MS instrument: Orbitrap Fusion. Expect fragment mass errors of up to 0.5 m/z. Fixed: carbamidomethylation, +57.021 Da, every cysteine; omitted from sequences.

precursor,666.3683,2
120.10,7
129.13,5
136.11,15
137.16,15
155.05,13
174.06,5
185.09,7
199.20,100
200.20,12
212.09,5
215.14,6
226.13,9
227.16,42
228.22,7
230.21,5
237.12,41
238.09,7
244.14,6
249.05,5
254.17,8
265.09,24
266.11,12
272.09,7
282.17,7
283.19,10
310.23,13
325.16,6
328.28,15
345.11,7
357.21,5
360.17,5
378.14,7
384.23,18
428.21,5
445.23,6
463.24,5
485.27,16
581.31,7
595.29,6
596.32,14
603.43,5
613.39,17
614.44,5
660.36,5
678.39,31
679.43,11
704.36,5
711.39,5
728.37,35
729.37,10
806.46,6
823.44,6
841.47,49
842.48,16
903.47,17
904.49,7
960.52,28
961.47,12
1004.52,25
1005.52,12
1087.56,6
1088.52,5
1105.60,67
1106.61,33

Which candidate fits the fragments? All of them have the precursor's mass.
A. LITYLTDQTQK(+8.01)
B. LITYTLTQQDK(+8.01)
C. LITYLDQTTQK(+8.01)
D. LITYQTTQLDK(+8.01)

C, which is LITYLDQTTQK(+8.01). Match counts for b and y ions: 9 for A, 7 for B, 11 for C and 7 for D.

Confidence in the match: 99%
Peak assignments: 155.05 (y1 +K(+8.01)) | 283.19 (y2 +Q) | 384.23 (y3 +T) | 485.27 (y4 +T) | 613.39 (y5 +Q) | 728.37 (y6 +D) | 841.47 (y7 +L) | 1004.52 (y8 +Y) | 1105.60 (y9 +T) | 227.16 (b2 +LI) | 328.28 (b3 +T) | 137.16 (y1-H2O) | 265.09 (y2-H2O) | 595.29 (y5-H2O) | 596.32 (y5-NH3) | 711.39 (y6-NH3) | 823.44 (y7-H2O) | 1087.56 (y9-H2O) | 310.23 (b3-H2O) | 199.20 (a2) | 463.24 (a4) | 136.11 (immonium Y) | 614.44 (y5 M+1) | 729.37 (y6 M+1) | 842.48 (y7 M+1) | 1005.52 (y8 M+1) | 1106.61 (y9 M+1)